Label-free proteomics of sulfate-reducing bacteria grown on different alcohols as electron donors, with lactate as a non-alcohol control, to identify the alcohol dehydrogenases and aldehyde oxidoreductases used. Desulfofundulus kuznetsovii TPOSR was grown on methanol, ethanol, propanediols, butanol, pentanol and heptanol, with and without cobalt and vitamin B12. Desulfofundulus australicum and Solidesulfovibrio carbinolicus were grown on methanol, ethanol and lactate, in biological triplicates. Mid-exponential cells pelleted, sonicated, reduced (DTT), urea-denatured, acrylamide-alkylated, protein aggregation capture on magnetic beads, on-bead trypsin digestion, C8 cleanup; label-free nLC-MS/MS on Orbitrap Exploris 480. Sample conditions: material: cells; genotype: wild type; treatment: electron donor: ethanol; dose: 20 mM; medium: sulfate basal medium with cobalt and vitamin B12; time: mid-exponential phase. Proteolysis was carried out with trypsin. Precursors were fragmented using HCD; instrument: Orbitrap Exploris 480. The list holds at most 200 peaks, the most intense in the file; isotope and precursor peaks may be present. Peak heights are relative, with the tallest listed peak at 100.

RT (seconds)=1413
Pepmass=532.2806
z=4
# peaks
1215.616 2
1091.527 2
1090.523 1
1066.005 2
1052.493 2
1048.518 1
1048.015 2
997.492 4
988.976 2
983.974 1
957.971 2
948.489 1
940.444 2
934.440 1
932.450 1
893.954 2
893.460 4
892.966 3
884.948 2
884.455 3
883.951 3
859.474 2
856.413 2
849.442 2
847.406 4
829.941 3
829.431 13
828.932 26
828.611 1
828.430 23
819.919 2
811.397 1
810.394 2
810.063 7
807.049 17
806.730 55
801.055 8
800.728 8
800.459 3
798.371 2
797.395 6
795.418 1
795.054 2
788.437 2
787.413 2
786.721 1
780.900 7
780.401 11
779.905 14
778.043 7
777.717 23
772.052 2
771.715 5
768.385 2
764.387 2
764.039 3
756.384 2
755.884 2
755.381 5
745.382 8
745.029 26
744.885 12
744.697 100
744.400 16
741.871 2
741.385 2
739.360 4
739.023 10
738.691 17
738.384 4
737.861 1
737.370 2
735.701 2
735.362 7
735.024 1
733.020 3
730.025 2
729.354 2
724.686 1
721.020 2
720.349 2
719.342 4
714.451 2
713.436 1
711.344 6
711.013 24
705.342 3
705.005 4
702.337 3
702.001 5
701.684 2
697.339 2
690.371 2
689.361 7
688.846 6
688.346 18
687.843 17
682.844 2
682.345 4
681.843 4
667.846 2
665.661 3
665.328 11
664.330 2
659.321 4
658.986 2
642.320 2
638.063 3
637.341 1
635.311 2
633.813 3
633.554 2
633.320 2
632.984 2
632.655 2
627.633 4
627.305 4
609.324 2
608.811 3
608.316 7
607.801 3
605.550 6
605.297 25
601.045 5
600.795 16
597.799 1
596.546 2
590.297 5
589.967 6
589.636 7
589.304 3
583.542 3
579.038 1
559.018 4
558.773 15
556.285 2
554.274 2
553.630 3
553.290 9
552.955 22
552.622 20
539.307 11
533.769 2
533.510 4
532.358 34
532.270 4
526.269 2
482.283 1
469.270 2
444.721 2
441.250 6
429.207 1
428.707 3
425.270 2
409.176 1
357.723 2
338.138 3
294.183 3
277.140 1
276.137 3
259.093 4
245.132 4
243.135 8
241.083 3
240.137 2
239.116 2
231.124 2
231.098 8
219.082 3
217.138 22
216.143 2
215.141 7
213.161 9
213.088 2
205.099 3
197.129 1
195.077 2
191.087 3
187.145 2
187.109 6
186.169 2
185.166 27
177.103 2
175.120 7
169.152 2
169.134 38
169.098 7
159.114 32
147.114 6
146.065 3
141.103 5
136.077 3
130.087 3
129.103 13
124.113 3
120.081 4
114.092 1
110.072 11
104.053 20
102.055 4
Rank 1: VLEEPALGARPHHYDFFK
Chance of being right: 99%
Modified residues: none
Elemental formula: C100H144N26O26
Theoretical neutral mass: 2125.0745 Da
Mass error: +8.8 ppm
Share of listed intensity explained: 24%
Backbone bonds with an ion: 11 of 17
From protein: Acetyl-coenzyme A carboxylase carboxyl transferase subunits beta/alpha (C3Y92_14705, A0A4P6HMF1)
Protein positions: 291-308
Residues whose order the peaks leave open: V1-L2, A6-L7, G8-R10, P11-H12
Fragment ions:
| m/z | ion |
|---|---|
| 147.114 | y1 |
| 294.183 | y2 |
| 441.250 | y3 |
| 556.285 | y4 |
| 719.342 | y5 |
| 856.413 | y6 |
| 428.707 | y6(2+) |
| 1090.523 | y8 |
| 687.843 | y11(2+) |
| 779.905 | y13(2+) |
| 828.430 | y14(2+) |
| 552.622 | y14(3+) |
| 213.161 | b2 |
| 129.103 | y1-H2O |
| 130.087 | y1-NH3 |
| 819.919 | y14-NH3(2+) |
| 883.951 | y15-H2O(2+) |
| 185.166 | a2 |
| 102.055 | Imm-E |
| 110.072 | Imm-H |
| 120.081 | Imm-F |
| 136.077 | Imm-Y |
| 186.169 | a2 iso1 |
| 429.207 | y6(2+) iso1 |
| 552.955 | y14(3+) iso1 |
| 553.290 | y14(3+) iso2 |
| 688.346 | y11(2+) iso1 |
| 688.846 | y11(2+) iso2 |
| 720.349 | y5 iso1 |
| 780.401 | y13(2+) iso1 |
| 780.900 | y13(2+) iso2 |
| 828.932 | y14(2+) iso1 |
| 829.431 | y14(2+) iso2 |
| 884.455 | y15-H2O(2+) iso1 |
| 1091.527 | y8 iso1 |